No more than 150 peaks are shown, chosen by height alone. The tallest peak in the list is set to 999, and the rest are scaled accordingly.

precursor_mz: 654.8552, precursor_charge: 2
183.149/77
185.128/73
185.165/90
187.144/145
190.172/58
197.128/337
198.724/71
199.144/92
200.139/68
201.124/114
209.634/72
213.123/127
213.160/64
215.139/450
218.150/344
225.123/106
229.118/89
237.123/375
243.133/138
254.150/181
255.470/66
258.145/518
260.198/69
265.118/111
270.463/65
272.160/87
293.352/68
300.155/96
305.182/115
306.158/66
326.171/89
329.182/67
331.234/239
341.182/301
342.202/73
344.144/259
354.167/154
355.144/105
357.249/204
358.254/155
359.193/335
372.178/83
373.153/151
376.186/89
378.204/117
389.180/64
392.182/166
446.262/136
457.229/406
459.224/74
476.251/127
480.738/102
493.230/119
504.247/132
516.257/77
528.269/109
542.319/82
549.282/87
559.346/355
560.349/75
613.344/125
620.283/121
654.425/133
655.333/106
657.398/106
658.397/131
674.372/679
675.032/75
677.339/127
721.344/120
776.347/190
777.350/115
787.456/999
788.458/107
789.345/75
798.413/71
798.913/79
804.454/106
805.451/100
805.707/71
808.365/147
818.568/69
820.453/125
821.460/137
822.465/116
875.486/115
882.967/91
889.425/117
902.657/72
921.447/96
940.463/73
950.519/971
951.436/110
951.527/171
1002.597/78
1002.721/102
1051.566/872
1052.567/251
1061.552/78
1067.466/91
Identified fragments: 218.150 y(2), 331.234 y(3), 446.262 y(4), 559.346 y(5), 674.372 y(6), 787.456 y(7), 950.519 y(8), 1051.566 y(9), 258.145 b(3), 359.193 b(4), 200.139 y(2)-H2O, 201.124 y(2)-NH3, 542.319 y(5)-NH3, 341.182 b(4)-H2O, 504.247 b(5)-H2O, 185.128 internal IA, 187.144 internal LT-CO, 197.128 internal LT-H2O, 215.139 internal LT, 229.118 internal LD, 237.123 internal TY-CO, 254.150 internal GLT-H2O, 265.118 internal TY, 272.160 internal GLT, 300.155 internal DIA, 342.202 internal LDL, 344.144 internal DLD, 378.204 internal LTY, 392.182 internal YLD, 457.229 internal LDLD, 493.230 internal TYLD, 560.349 y(5) 13C, 788.458 y(7) 13C, 951.527 y(8) 13C, 1052.567 y(9) 13C
Putative peptide: SGLTYLDLDIAK - 99%
PTMs: none; Molecular formula: C59H97N13O20; Calculated mass: 1307.6973 Da; Precursor mass error: -1.1 ppm; Matched intensity: 60%; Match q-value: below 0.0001; Organism: Chlorobaculum tepidum; Precursor neutral mass: 1307.696 Da; Order not shown by the fragments: S1-L3, A11-K12

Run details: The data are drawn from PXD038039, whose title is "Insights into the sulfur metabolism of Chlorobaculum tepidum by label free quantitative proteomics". Biological source: Chlorobaculum tepidum TLS. The sample: material: whole cell lysate; time: 40 hours post incubation. Digestion of the proteins employed trypsin. These are HCD spectra.